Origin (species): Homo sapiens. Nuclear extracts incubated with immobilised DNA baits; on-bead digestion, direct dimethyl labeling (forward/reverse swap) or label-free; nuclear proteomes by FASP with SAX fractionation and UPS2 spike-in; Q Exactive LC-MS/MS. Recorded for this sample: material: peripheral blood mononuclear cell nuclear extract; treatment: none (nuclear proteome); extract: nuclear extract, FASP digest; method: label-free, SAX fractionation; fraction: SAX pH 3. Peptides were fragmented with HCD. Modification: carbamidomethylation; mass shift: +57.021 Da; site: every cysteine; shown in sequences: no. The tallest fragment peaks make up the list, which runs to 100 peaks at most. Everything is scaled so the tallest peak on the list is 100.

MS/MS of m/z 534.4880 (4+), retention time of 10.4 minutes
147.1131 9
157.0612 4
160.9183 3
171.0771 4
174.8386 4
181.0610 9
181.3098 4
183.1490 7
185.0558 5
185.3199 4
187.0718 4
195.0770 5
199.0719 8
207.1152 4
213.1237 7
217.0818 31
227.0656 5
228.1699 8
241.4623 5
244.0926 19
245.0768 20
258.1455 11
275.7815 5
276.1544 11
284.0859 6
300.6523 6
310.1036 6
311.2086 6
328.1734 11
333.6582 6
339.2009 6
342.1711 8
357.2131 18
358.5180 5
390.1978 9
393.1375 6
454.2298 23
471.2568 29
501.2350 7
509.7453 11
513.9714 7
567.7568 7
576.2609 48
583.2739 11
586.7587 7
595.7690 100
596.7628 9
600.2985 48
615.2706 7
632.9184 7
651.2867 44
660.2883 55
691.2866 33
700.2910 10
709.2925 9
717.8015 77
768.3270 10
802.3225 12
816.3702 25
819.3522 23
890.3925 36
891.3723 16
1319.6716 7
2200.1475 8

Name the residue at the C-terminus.
K, lysine.

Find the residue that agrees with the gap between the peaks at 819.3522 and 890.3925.
The residue matching the gap of 71.0403 is alanine (A), residue mass 71.0371.

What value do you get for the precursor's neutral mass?
2133.923 Da. Working: subtract the proton mass 1.00728 from the m/z, then multiply by 4.

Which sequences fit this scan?
* KVENETDEGDKAQDGENEK: high, 90%

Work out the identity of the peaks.
mz,ion
595.7690,y11++
717.8015,y13++
660.2883,y12++
600.2985,b5+
576.2609,y5+
651.2867,y12-H2O++
890.3925,y8+
691.2866,y6+
217.0818,internal TD
471.2568,b4+
816.3702,b7+
819.3522,y7+
454.2298,b4-NH3+
245.0768,internal DE
244.0926,internal EN
357.2131,b3+
802.3225,y7-NH3+
583.2739,b5-NH3+
258.1455,y2-H2O+
509.7453,y9++
276.1544,y2+
768.3270,y14++
390.1978,y3+
709.2925,y13-NH3++
147.1131,y1+
342.1711,b6-H2O++
199.0719,internal TD-H2O
228.1699,b2+
501.2350,y4-H2O+
586.7587,y11-H2O++
339.2009,b3-H2O+
300.6523,b5++
227.0656,internal DE-H2O
187.0718,internal EG

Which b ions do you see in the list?
b2, b3, b4, b5 and b7.